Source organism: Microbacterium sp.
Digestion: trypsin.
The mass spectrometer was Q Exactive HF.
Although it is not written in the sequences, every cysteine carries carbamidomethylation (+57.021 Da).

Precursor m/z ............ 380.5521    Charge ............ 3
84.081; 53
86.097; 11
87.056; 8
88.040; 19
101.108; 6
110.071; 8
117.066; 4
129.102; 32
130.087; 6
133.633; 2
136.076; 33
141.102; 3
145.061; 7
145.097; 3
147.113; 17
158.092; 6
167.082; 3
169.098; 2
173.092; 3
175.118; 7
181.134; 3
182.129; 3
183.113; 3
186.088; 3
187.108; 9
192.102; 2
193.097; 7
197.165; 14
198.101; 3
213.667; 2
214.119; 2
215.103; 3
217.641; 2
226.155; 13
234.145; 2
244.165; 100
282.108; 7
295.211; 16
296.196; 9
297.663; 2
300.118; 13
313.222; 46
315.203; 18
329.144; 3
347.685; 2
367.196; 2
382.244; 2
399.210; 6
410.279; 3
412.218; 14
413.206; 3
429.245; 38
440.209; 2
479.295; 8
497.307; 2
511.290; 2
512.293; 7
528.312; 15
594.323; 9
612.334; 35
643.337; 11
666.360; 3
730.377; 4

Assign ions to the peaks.
244.165 y2
84.081 immonium K-NH3
313.222 b3
429.245 y4
612.334 b6
129.102 y1-H2O
88.040 immonium D
315.203 y3
147.113 y1
295.211 b3-H2O
528.312 y5
412.218 y4-NH3
226.155 y2-H2O
300.118 internal PSD
86.097 immonium L/I
643.337 y6
296.196 b3-NH3
187.108 internal DV-CO
594.323 b6-H2O
479.295 b5-H2O
87.056 immonium N
282.108 internal PSD-H2O
158.092 internal NA-CO
130.087 y1-NH3
101.108 a1
730.377 y7
183.113 b2-NH3
410.279 b4
186.088 internal NA
141.102 internal AP-CO
329.144 internal DVN
182.129 b2-H2O
215.103 internal DV
497.307 b5
511.290 y5-NH3
169.098 internal AP
214.119 internal VN
297.663 b6-H2O++

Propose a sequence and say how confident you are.
KALPSDVNAPK (0.99)

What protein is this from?
50S ribosomal protein L20 (rplT, A0ACD4B9R3, Microbacterium maritypicum), residues 115 to 125.

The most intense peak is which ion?
The ion at m/z 244.165 is y2, corresponding to the last 2 residues (PK), charge 1+.

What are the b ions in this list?
b3, b4, b5 and b6.